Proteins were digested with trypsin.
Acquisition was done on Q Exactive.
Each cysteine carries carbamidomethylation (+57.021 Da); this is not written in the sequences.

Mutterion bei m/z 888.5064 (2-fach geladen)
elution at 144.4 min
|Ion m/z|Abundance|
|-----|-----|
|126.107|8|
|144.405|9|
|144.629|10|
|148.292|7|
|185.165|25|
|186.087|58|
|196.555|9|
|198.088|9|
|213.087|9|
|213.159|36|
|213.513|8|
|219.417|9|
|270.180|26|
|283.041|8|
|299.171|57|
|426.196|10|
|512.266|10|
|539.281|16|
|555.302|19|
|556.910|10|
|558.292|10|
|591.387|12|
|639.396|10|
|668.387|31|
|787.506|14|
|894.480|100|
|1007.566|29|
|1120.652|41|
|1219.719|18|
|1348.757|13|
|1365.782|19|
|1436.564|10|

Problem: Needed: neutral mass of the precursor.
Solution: 1774.998 Da; that is (m/z − 1.00728) times 2.

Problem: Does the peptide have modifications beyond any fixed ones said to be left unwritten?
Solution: No reportable modification.

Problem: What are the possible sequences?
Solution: LVGSAEVLLPELPWPR (prob. 99%)

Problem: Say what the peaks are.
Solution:
mz,ion
894.480,y7
1120.652,y9
213.159,b2
668.387,y5
1007.566,y8
270.180,b3
185.165,a2
555.302,y4
1219.719,y10
539.281,b6-H2O
1348.757,y11

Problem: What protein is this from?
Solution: Dipeptidyl peptidase 3 (DPP3, A0A671VIP8), residues 343 to 358.

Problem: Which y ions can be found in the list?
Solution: y4, y5, y7, y8, y9, y10 and y11.